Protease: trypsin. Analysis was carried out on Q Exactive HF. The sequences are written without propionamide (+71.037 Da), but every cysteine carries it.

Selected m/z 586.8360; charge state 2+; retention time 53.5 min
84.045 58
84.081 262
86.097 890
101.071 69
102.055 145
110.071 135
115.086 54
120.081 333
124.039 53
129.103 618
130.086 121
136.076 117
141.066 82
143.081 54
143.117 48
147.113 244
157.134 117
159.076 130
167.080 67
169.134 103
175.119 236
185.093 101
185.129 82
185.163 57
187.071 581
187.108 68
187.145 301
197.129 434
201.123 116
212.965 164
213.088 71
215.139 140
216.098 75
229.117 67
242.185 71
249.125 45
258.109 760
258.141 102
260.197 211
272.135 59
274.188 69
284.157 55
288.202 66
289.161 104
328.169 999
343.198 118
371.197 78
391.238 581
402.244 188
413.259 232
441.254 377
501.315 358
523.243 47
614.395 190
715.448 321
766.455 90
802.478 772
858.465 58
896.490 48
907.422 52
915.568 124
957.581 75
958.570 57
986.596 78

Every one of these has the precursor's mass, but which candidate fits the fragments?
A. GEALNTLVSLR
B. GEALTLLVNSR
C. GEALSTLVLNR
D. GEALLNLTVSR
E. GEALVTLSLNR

Selected: C, GEALSTLVLNR. Ion types: b and y; matched: 8 for A, 7 for B, 12 for C, 7 for D and 9 for E.

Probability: 99%
Peak assignments:
84.05,E-H2O immonium
86.10,L/I immonium
102.06,E immonium
159.08,a2
175.12,y1
187.07,b2
258.11,b3
272.14,y2-NH3
289.16,y2
343.20,a4
371.20,b4
402.24,y3
501.32,y4
614.40,y5
715.45,y6
802.48,y7
915.57,y8
986.60,y9